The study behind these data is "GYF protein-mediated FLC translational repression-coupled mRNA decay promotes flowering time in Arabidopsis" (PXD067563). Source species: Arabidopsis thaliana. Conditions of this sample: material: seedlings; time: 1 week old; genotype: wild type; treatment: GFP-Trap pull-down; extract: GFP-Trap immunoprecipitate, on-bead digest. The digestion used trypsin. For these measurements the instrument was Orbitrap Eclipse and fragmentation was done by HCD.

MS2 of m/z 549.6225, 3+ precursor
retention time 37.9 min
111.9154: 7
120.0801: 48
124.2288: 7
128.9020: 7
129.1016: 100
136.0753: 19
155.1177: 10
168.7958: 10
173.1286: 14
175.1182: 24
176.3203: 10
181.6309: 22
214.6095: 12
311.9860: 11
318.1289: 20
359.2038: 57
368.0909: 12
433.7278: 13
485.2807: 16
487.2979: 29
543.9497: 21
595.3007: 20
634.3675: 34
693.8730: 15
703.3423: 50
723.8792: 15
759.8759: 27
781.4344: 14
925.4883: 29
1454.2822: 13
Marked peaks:
y1	175.12
y3	359.20
y4	487.30
y5	634.37
y6	781.43
y8	925.49
y10²⁺	595.30
y12²⁺	703.34
y13²⁺	759.88
prec-NH3³⁺	543.95
int SET	318.13
F immonium	120.08
Y immonium	136.08
Possible identities:
  KLSETYGSFFKPSR: 99%
Chemical formula: C76H115N19O22
Precursor error: -0.4 ppm
Matched intensity: 57%
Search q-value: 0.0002
Precursor neutral mass: 1645.846 Da
Order not shown by the fragments: S3-E4, T5-Y6, G7-S8, P12-S13